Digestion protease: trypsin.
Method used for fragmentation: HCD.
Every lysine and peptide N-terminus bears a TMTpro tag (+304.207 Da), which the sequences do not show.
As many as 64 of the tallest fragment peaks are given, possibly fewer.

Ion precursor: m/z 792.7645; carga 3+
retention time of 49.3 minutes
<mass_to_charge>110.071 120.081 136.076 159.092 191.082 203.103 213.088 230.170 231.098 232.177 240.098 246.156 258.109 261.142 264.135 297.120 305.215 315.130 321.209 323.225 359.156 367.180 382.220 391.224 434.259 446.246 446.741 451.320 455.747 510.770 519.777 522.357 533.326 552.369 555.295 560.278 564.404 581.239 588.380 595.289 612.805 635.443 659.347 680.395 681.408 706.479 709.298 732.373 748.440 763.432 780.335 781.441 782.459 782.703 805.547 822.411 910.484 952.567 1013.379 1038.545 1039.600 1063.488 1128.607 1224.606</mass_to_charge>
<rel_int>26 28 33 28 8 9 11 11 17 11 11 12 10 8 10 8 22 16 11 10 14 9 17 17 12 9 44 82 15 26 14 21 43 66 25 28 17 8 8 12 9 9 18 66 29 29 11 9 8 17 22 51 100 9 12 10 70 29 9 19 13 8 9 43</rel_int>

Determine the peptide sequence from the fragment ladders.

Charge 3+ and m/z 792.7645 put the neutral mass of the precursor at 2375.272 Da.

With water plus a proton (19.018) as the starting point, the y ladder from the C-terminus reads:
y1 451.320: +432.302 = K(+304.21)
y2 552.369: +101.049 = T
y3 681.408: +129.039 = E
y4 782.459: +101.051 = T
y6 952.567: +170.108 = possibly A + V, or G + L/I
y7 1039.600: +87.033 = S
Intact peptide (MH+) less the final y ion: 1336.68 = a gap, not read here

b series, N-terminal end first, starting from the mass of a proton (1.007):
b1 434.259: +433.252 = E with the terminal +304.21
b2 533.326: +99.067 = V
b3 680.395: +147.069 = F
b4 781.441: +101.046 = T
b5 910.484: +129.043 = E
b6 1038.545: +128.061 = Q
b? 1224.606: +186.061 = possibly W, or A + D, or E + G

Joining the ladders at b 1224.606 and y 1039.600: 113.08 = L/I

From these steps alone: EVFTEQ{186.061}LS{170.108}TETK. Any L could be I.

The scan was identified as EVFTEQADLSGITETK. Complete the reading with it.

186.061: AD, 186.064 by calculation
170.108: GI, 170.106 by calculation
The peptide's calculated mass is 2375.272 Da.

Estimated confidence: 0.99
Annotated peaks:
451.32  y1 +K
552.37  y2 +T
681.41  y3 +E
782.46  y4 +T
952.57  y6 +GI
1039.60  y7 +S
434.26  b1 +E
533.33  b2 +V
680.40  b3 +F
781.44  b4 +T
910.48  b5 +E
1038.55  b6 +Q
1224.61  b8 +AD
763.43  b4-18
203.10  internal TE-28
213.09  internal TE-18
231.10  internal TE
240.10  internal EQ-18
258.11  internal EQ
315.13  internal QAD
359.16  internal TEQ
120.08  immonium F
305.22  cleaved tag